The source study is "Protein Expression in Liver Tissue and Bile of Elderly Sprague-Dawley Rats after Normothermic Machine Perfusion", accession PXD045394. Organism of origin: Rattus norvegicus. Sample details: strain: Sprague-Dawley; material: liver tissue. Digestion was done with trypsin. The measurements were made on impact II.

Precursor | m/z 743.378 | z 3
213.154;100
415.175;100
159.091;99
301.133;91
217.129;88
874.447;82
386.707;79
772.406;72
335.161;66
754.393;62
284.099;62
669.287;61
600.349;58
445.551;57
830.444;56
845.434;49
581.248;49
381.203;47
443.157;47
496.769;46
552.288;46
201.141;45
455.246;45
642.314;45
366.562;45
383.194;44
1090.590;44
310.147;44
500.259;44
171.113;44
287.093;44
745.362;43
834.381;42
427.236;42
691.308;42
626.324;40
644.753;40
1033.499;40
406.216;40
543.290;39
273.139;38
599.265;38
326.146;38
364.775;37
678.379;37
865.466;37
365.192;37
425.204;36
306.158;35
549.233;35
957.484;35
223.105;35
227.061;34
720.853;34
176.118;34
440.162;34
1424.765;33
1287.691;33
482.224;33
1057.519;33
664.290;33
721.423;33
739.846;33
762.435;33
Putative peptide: WNWFLGHLGMITPTEQGLK
Reliability: 0.60
Next best: something unlisted (prob. 0.40)
Measured neutral mass: 2227.112 Da
Ions assigned:
Imm-W	159.091
a2	273.139
b2-NH3	284.099
b2	301.133
y7++	386.707
y7-H2O	754.393
y7	772.406
y12	1287.691
y13	1424.765